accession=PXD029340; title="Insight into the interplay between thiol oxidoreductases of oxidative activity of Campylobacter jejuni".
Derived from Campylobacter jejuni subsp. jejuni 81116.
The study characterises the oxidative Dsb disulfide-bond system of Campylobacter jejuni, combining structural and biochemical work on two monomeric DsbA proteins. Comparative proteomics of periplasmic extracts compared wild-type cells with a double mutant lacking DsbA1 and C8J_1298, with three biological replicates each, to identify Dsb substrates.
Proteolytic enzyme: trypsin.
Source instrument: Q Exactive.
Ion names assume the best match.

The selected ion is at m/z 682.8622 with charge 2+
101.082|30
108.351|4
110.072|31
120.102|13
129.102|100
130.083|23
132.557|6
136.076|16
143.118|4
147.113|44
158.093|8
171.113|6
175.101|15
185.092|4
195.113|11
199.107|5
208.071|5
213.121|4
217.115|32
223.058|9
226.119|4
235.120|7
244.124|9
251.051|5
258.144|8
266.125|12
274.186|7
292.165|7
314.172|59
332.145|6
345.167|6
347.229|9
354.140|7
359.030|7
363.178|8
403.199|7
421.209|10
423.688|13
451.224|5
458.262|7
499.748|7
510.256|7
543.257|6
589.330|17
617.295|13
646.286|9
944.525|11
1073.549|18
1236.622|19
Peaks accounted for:
* 129.102 = y1-18
* 136.076 = Imm-Y
* 147.113 = y1
* 292.165 = b2
* 347.229 = y3
* 403.199 = b3-18
* 421.209 = b3
* 458.262 = y4-17
* 589.330 = y5
* 646.286 = b5-17
* 944.525 = y8
* 1073.549 = y9
* 1236.622 = y10
Candidate peptides:
  KYENQLNQTVK - 99%
Precursor error: +0.2 ppm
Share of listed intensity explained: 40%
Cleavages seen: 6 of 10
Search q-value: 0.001
From protein: Uncharacterized lipoprotein Cj0983 (Cj0983, P45492)
Residues: 29-39
Protein's organism: Campylobacter jejuni
Observed mass: 1363.710 Da
Order not shown by the fragments: N4-L6, N7-Q8, T9-V10